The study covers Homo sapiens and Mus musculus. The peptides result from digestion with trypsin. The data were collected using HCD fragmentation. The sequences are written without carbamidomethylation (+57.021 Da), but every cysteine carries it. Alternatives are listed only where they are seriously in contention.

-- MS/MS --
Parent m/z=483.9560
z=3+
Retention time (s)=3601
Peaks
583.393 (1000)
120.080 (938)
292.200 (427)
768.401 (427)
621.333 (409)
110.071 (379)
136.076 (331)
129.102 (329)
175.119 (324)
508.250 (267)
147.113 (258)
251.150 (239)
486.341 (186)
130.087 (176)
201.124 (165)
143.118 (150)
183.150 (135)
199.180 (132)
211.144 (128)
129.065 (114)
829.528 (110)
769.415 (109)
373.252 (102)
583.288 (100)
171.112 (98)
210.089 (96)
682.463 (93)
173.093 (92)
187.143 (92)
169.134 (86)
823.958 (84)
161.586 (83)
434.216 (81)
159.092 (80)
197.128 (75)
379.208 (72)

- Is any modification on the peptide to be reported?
  Modifications to report: none.

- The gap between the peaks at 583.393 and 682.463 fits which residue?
  Difference 99.070, in line with valine (V) (residue mass 99.068).

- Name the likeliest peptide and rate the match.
  1. HLQEIFVPLVVR 0.99

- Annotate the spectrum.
  110.071 = immonium H | 120.080 = immonium F | 169.134 = internal VP-CO | 175.119 = y(1) | 183.150 = internal PL-CO | 197.128 = internal VP | 211.144 = internal PL | 251.150 = b(2) | 292.200 = y(5)++ | 373.252 = y(3) | 379.208 = b(3) | 486.341 = y(4) | 508.250 = b(4) | 583.393 = y(5) | 621.333 = b(5) | 682.463 = y(6) | 768.401 = b(6) | 829.528 = y(7)